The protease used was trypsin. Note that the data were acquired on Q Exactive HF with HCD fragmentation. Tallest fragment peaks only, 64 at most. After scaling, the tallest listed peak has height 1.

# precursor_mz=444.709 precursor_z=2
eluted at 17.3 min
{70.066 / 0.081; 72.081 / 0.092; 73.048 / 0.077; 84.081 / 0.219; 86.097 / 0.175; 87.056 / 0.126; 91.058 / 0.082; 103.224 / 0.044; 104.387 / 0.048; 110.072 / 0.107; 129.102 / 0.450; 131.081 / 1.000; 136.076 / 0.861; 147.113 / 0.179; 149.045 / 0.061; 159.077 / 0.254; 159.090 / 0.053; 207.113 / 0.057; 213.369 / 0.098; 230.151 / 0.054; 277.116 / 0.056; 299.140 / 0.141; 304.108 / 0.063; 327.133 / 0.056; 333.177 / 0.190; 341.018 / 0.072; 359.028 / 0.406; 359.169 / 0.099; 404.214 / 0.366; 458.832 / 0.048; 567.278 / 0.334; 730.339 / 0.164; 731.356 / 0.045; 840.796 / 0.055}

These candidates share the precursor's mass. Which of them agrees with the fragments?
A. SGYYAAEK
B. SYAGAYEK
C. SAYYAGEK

The answer is C.

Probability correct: 0.99
Peak labels:
ion	m/z
Imm-K-17	84.081
y1-18	129.102
a2	131.081
Imm-Y	136.076
y1	147.113
b2	159.077
int YY-28	299.140
int YY	327.133
y3	333.177
y4	404.214
y5	567.278
y6	730.339